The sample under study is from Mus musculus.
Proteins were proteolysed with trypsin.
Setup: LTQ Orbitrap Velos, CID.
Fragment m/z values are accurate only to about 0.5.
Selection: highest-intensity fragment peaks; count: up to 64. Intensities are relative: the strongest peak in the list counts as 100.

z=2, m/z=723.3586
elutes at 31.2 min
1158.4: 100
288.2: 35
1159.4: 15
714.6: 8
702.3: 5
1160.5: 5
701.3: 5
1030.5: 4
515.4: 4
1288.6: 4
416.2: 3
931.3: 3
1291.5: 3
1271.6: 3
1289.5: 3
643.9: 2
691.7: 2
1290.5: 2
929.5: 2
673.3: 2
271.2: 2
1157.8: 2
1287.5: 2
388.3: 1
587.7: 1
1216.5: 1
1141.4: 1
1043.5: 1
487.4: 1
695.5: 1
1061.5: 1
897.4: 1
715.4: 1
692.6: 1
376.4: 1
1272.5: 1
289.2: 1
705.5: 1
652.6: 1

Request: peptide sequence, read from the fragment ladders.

Precursor at m/z 723.3586 and 2+, hence neutral mass 1444.703 Da.

y series, reading in from the C-terminus, initial value water plus a proton (19.018):
y2 288.2: +269.2 = a gap that could be L/I + R
y 931.3: +643.1 = a gap that this step does not resolve
y 1030.5: +99.2 = V
Whole peptide (MH+) minus the last y ion: 415.2 = a gap that could be W, or A + D, or E + G, or S + V, after taking off the terminal +229.16

b ladder from the N-terminus, baseline proton = 1.007:
b 416.2: +415.2 = a gap that could be W, or A + D, or E + G, or S + V, after taking off the terminal +229.16
b 515.4: +99.2 = V
b 701.3: +185.9 = W
b 929.5: +228.2 = C(+125.05)
b 1043.5: +114.0 = N
b 1158.4: +114.9 = D
b 1271.6: +113.2 = L/I
Last b ion to MH+ minus water: 156.1 = R

The steps fix [415.2 Da]VWC[Nethylmaleimide]NDLR, where a mass stands for residues that they leave open. Leu and Ile weigh the same, so both are written L.

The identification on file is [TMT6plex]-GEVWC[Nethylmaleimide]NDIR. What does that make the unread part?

The gap of 415.2 is [TMT6plex]-GE, calculated 415.227.
Whole peptide: calculated 1444.697 Da, measured 1444.703.

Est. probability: 99%
Fragment matches: 271.2 (y2-NH3) | 288.2 (y2) | 416.2 (b2) | 515.4 (b3) | 673.3 (a4) | 701.3 (b4) | 929.5 (b5) | 931.3 (y6) | 1030.5 (y7) | 1043.5 (b6) | 1158.4 (b7) | 1271.6 (b8) | 1272.5 (b8 isotope)